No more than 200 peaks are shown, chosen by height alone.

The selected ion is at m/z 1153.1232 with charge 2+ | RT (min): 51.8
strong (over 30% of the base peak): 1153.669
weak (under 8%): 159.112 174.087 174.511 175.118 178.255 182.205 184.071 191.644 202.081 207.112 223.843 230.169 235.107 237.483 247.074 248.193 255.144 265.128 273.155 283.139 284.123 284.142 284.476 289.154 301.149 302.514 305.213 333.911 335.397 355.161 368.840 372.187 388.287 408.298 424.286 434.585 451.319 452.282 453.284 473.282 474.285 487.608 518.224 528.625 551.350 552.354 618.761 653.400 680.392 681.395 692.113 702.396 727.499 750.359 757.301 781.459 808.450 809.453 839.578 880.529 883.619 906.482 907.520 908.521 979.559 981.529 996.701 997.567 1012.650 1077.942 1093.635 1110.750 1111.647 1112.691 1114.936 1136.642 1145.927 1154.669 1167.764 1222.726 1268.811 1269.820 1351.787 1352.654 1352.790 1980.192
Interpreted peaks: 451.319 = y1 +K[+304.2071] | 883.619 = y2 +K[+304.2071] | 996.701 = y3 +L | 1110.750 = y4 +N | 1167.764 = y5 +G | 1268.811 = y6 +T | 202.081 = b2 +NS | 301.149 = b3 +V | 372.187 = b4 +A | 184.071 = b2-H2O | 283.139 = b3-H2O | 284.123 = b3-NH3 | 355.161 = b4-NH3 | 518.224 = b5-NH3 | 174.087 = a2 | 273.155 = a3 | 305.213 = tag ion | 284.142 = b3-H2O iso1 | 1269.820 = y6 iso1
Proposed sequence: NSVAYMDQQTGNLK[+304.2071]K[+304.2071] (confidence 0.99)
Share of listed intensity explained: 15% | Bonds covered: 9 of 14 | Protein: Collagen alpha-1(I) chain (COL1A1, P02452) | Species: Homo sapiens

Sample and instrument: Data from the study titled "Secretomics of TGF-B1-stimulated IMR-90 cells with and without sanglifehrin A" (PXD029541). This one is from Homo sapiens. Sample details: strain: IMR-90; material: lung fibroblast culture supernatant (secretome); method: TMT multiplexed, Orbitrap Fusion Lumos; extract: tryptic peptides. Digestion was done with trypsin.